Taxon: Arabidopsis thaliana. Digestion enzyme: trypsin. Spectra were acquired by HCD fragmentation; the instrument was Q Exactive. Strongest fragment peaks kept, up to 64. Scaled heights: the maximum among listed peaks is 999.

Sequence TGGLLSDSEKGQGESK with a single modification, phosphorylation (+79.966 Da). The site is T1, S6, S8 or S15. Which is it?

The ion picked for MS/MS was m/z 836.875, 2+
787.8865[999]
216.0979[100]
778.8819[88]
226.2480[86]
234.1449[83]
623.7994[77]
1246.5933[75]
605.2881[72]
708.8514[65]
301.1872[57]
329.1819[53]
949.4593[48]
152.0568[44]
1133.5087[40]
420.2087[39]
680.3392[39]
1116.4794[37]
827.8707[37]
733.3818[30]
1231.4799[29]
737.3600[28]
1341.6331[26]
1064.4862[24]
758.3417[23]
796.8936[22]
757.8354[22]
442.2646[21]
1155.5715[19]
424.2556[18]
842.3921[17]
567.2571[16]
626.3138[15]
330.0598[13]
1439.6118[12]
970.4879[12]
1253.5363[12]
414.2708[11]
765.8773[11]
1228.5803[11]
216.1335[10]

ion(s): y(9)+ at 949.4593 and y(10)+ at 1064.4862 | fits: S6 | does not fit: S8. Checked against b(3)+ at 216.0979, b(4)+ at 329.1819 and y(11)+ at 1231.4799: S6 fits, no fit for T1. ion(s): y(2)+ at 234.1449, y(6)+ at 605.2881 and y(9)+ at 949.4593 | fits: S6 | does not fit: S15. Answer: S6 (TGGLLS[+79.9663]DSEKGQGESK).

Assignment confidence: firm
Annotated peaks:
787.8865  p-H3PO4++
216.0979  b(3)+
234.1449  y(2)+
623.7994  y(12)-H3PO4++
1246.5933  y(12)-H3PO4+
605.2881  y(6)+
708.8514  y(14)-H3PO4++
301.1872  a(4)+
329.1819  b(4)+
949.4593  y(9)+
1133.5087  y(11)-H3PO4+
420.2087  y(4)+
680.3392  y(13)-H3PO4++
827.8707  p-H2O++
733.3818  y(7)+
1231.4799  y(11)+
737.3600  y(15)-H3PO4++
1341.6331  b(14)-H3PO4+
1064.4862  y(10)+
758.3417  y(14)++ isotope
757.8354  y(14)++
442.2646  b(5)+
1155.5715  b(12)-H3PO4+
424.2556  b(5)-H2O+
842.3921  b(9)-H3PO4+
567.2571  y(11)-H3PO4++
626.3138  b(7)-H3PO4+
1439.6118  b(14)+
970.4879  b(10)-H3PO4+
1253.5363  b(12)+
414.2708  a(5)+
216.1335  y(2)-H2O+